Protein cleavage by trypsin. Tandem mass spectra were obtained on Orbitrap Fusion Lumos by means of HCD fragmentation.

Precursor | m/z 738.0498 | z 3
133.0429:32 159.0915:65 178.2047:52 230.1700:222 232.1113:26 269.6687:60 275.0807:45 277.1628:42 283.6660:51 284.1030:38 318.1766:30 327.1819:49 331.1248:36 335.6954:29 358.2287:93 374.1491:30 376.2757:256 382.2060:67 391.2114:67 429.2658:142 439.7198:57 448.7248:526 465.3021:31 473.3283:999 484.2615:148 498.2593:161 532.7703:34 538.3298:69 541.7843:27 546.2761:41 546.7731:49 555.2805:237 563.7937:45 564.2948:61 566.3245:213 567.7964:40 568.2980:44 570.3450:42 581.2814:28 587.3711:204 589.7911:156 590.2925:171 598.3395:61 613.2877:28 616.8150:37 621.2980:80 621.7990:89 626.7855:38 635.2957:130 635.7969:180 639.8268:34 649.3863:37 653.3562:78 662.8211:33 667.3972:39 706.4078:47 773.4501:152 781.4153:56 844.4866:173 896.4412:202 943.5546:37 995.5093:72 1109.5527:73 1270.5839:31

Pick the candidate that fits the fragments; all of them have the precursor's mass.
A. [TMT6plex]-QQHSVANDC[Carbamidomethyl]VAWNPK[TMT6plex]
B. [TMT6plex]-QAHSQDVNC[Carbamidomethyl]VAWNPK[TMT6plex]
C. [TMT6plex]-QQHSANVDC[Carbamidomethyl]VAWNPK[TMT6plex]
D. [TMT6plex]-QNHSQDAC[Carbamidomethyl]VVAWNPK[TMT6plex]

Answer: B
Matched b and y ions: 10 for A, 21 for B, 12 for C and 8 for D.

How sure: 0.99
Interpreted peaks: y2 473.3283; b6++ 448.7248; y1 376.2757; b8++ 555.2805; cleaved tag 230.1700; b3 566.3245; y3 587.3711; b6 896.4412; b9++ isotope 635.7969; y5 844.4866; b7++ 498.2593; y4 773.4501; b2 429.2658; b9++ 635.2957; b1 358.2287; b4 653.3562; b8 1109.5527; b7 995.5093; a3 538.3298; b5++ 391.2114; b5-H2O++ 382.2060; immonium W 159.0915; b6-H2O++ 439.7198; b5 781.4153; b3++ 283.6660; b4++ 327.1819; b8-H2O++ isotope 546.7731; internal-NC[Carbamidomethyl] 275.0807; y3-NH3 570.3450; b8-H2O++ 546.2761; b9-NH3++ 626.7855; y6 943.5546; internal-SQD 331.1248; immonium C(cam) 133.0429; b4-H2O++ 318.1766; internal-VNC[Carbamidomethyl] 374.1491